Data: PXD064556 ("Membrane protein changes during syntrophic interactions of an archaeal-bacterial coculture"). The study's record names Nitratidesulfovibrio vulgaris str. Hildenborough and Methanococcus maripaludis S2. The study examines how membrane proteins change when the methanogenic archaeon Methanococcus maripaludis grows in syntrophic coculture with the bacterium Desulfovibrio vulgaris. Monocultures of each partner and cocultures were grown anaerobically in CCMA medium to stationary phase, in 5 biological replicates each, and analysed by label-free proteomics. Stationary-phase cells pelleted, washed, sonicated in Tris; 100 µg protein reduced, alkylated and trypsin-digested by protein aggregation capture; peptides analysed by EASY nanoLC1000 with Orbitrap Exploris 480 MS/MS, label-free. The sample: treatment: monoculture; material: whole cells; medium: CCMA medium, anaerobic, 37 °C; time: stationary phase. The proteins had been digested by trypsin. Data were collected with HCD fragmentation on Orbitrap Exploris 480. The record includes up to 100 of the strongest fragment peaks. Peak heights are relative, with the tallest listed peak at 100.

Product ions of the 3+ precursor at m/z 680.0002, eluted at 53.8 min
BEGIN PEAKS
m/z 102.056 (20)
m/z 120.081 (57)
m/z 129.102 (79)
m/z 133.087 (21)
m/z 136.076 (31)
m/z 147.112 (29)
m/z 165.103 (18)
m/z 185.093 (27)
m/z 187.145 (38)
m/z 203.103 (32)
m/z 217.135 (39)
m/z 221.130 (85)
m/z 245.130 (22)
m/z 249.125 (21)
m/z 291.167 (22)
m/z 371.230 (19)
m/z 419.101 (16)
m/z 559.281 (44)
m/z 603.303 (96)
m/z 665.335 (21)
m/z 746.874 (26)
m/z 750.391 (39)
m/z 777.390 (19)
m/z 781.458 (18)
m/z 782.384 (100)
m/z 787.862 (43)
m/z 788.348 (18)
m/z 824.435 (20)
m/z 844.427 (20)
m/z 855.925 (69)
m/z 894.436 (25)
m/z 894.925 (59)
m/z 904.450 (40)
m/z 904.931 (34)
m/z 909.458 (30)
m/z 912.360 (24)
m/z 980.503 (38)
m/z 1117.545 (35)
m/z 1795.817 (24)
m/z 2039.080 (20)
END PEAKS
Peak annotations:
y1+ +K 147.11
y3+ +GS 291.17
y7+ 665.34
y9+ +ML 909.46
y10+ +A 980.50
y11+ +H 1117.55
y11++ 559.28
y14++ +EFV 746.87
y15++ +A 782.38
y16++ +F 855.93
y17++ +P 904.45
y17+++ 603.30
y1-H2O+ 129.10
y15-CH4SO++ 750.39
a1+ 102.06
a2+ 203.10
imm F 120.08
ID: ETPFAEFVHAMLM(+15.99)GGLGSK, probability 98%
Mods: oxidation on M13; Precursor mass error: +4.3 ppm; Bonds covered: 10 of 18; Species: Methanococcus maripaludis; Precursor neutral mass: 2036.979 Da; Order not shown by the fragments: E1-T2, E6-V8, M11-L12, M13-L16, G17-S18